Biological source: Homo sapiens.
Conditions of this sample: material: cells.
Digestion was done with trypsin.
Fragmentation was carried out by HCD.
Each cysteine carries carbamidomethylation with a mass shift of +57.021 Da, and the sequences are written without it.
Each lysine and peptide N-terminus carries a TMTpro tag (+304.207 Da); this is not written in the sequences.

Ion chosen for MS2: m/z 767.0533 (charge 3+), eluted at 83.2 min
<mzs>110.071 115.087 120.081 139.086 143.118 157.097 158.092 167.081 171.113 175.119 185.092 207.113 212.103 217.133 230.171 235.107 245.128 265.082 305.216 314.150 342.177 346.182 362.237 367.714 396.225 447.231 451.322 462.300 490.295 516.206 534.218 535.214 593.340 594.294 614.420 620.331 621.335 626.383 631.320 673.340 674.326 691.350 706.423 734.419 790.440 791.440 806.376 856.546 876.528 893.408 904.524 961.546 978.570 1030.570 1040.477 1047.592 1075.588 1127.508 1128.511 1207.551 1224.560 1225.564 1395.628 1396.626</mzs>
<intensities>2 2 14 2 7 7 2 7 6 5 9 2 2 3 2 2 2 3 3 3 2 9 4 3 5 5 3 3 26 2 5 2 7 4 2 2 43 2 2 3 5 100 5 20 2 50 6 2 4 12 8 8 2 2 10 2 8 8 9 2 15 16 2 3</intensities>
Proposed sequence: GQMLGLGNPSFSDPFTGGGR - 0.99
PTMs: only the fixed ones
Calculated monoisotopic mass: 2298.1388 Da
Mass error: -0.3 ppm
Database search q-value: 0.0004
Species: Homo sapiens
Order taken from the database: none
Peak assignments:
120.081  immonium F
143.118  LG-CO internal
157.097  PS-CO internal
158.092  y1-NH3
167.081  PS-H2O internal
171.113  LG internal
175.119  y1
185.092  PS internal
207.113  SF-CO internal
212.103  NP internal
217.133  PF-CO internal
235.107  SF internal
245.128  PF internal
305.216  tag ion
342.177  GLGN internal
346.182  y4
362.237  b1
447.231  y5
462.300  a2
490.295  b2
534.218  PSFSD internal
593.340  a3
594.294  y6
621.335  b3
673.340  y7-H2O
674.326  y7-NH3
691.350  y7
706.423  a4
734.419  b4
791.440  b5
806.376  y8
876.528  a6
893.408  y9
904.524  b6
961.546  b7
1040.477  y10
1047.592  a8
1075.588  b8
1127.508  y11
1128.511  y11 isotope
1224.560  y12
1225.564  y12 isotope
1395.628  y14
1396.626  y14 isotope